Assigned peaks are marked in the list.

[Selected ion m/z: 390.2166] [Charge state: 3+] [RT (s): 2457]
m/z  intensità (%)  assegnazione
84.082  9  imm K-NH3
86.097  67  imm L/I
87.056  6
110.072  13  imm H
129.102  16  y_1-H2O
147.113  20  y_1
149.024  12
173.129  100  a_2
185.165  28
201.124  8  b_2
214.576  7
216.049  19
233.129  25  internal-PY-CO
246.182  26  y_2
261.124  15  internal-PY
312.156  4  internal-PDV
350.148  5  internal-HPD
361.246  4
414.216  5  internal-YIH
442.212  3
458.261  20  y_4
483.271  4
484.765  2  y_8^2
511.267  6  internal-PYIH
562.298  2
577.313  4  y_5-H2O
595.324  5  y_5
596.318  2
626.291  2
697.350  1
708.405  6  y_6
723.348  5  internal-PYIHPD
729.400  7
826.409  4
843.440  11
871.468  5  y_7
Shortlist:
  SIPYIHPDVK - 0.99
Calculated mass: 1167.6288 Da | Share of listed intensity explained: 77% | Species: Plasmodium falciparum | Measured neutral mass: 1167.628 Da | Order taken from the database: S1-I2, P7-D8

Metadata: Sample origin: Plasmodium falciparum 3D7. The sample: strain: 3D7. Enzymatic digestion was performed using trypsin. Setup: Q Exactive HF-X, HCD.